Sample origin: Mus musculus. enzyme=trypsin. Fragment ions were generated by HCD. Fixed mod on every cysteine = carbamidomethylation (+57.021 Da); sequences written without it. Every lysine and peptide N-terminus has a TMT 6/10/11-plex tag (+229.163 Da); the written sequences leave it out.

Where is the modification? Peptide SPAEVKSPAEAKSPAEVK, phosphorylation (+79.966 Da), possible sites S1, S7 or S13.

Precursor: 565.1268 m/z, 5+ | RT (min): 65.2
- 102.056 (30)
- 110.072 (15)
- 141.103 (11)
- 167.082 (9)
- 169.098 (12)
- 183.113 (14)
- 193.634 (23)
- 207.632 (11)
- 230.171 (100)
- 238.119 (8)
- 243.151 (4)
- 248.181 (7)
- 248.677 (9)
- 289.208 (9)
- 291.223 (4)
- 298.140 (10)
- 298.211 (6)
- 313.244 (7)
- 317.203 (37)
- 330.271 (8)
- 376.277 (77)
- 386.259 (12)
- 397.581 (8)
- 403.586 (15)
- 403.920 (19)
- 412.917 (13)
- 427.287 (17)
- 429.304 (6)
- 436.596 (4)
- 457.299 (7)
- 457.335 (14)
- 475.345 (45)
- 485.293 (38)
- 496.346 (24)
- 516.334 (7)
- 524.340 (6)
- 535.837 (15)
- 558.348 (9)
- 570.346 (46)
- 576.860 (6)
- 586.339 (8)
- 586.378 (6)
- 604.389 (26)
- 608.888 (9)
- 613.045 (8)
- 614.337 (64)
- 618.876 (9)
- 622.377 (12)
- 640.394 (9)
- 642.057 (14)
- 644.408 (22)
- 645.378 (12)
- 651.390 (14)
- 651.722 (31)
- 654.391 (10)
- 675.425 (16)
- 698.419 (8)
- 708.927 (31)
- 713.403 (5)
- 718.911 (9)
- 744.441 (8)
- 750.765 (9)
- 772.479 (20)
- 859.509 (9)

For b1 at 317.203, b3 at 485.293 and b4 at 614.337, S7 gives a match and placement on S1 gives none. Putting the modification on S7 matches y7++ at 608.888, y8++ at 644.408 and y9++ at 708.927; putting it on S13 does not. The modification is assigned to S7: SPAEVKS[Phospho]PAEAKSPAEVK.

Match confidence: very strong, 99%
Peak annotations: 376.277: y1 | 475.345: y2 | 604.389: y3 | 675.425: y4 | 772.479: y5 | 859.509: y6 | 608.888: y7++ | 644.408: y8++ | 708.927: y9++ | 744.441: y10++ | 317.203: b1 | 485.293: b3 | 614.337: b4 | 713.403: b5 | 535.837: b6++ | 457.335: y2-H2O | 586.378: y3-H2O | 570.346: b7-H3PO4++ | 618.876: b8-H3PO4++ | 654.391: b9-H3PO4++ | 718.911: b10-H3PO4++ | 289.208: a1 | 386.259: a2 | 457.299: a3 | 586.339: a4 | 141.103: int PA-CO | 169.098: int PA | 298.140: int PAE | 429.304: int AK | 516.334: int AKS | 558.348: int EAK | 645.378: int EAKS | 102.056: immonium E | 230.171: intact tag